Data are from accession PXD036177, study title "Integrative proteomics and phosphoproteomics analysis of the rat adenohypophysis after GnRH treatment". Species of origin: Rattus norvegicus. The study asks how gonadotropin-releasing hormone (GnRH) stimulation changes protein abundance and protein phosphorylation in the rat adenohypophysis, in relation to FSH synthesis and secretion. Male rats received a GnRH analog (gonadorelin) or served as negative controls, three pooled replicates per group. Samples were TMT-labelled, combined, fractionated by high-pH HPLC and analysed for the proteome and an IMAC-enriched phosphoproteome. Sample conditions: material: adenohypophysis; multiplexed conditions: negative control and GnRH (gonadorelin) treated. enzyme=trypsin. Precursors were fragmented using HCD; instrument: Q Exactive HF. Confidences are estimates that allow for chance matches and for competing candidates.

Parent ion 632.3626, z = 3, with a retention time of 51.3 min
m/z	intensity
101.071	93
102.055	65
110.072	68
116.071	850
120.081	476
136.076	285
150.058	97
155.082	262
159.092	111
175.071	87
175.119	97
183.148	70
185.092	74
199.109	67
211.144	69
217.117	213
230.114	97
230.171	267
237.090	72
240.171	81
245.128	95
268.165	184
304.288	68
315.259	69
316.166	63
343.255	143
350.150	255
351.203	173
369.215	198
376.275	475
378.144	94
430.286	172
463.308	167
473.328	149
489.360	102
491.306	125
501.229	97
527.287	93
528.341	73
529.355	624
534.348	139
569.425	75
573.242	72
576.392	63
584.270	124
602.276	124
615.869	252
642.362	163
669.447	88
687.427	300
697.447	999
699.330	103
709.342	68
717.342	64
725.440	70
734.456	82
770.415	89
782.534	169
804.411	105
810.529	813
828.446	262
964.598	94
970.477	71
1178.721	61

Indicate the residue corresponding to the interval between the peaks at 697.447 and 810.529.
The residue mass of leucine or isoleucine (L/I) is 113.084, which matches the gap of 113.082.

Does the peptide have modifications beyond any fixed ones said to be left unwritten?
Yes. Mods: a TMT 6/10/11-plex tag on the N-terminus.

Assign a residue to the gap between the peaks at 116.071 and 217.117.
Gap of 101.046 observed, consistent with residue mass 101.048 for threonine (T).

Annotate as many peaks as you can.
697.447,b5
116.071,y1
810.529,b6
529.355,b3
230.171,cleaved tag
217.117,y2
369.215,PGLT internal
268.165,VPA internal
430.286,b2
782.534,a6
343.255,b1
602.276,y6-H2O
699.330,y7-H2O
501.229,PSSTQ internal
964.598,b8
101.071,Q immonium
669.447,a5
970.477,y10-H2O
315.259,a1
199.109,y2-H2O
717.342,y7

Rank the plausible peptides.
[TMT6plex]-ISVPALPGLTPSSTQTP, 99%

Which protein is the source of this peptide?
N-acyl-aromatic-L-amino acid amidohydrolase (carboxylate-forming) (Acy3, Q5M876), residues 303 to 319.

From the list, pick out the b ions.
b1, b2, b3, b5, b6 and b8.

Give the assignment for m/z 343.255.
What appears at m/z 343.255 is b1, namely the first residue (I), charge 1+.